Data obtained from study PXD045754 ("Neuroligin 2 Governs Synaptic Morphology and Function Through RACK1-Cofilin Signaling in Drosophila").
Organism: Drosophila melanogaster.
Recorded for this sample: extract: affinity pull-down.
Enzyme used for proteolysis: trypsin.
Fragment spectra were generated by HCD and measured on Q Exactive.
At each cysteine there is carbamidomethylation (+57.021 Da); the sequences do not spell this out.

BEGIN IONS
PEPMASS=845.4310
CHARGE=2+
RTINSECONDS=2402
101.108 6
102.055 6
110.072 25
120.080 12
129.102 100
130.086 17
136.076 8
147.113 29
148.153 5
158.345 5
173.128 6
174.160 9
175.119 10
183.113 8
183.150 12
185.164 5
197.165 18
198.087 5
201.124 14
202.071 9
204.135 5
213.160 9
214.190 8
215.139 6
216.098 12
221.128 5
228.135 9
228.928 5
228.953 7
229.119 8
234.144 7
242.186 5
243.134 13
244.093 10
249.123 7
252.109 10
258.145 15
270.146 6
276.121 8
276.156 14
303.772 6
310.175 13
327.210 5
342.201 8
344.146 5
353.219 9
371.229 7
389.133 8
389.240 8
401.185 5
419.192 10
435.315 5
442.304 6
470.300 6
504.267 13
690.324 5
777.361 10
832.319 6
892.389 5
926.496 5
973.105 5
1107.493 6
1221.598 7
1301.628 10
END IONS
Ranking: {"KIEVLNTDSADDIEK": "secure"}
Mods: none | Chemical formula: C71H120N18O29 | Theoretical neutral mass: 1688.8469 Da | Error: +0.3 ppm | Bond coverage: 11 of 14 | Protein's organism: Drosophila melanogaster
Fragment matches: a1 at 101.108; imm E at 102.055; y1-H2O at 129.102; y1-NH3 at 130.086; y1 at 147.113; a2 at 214.190; b2 at 242.186; y2-H2O at 258.145; y2 at 276.156; internal IEV at 342.201; internal DDI at 344.146; b3-H2O at 353.219; b3 at 371.229; internal DSAD at 389.133; y3 at 389.240; a4 at 442.304; b4 at 470.300; y4 at 504.267; y6 at 690.324; y7 at 777.361; y8 at 892.389; y10 at 1107.493; b12 at 1301.628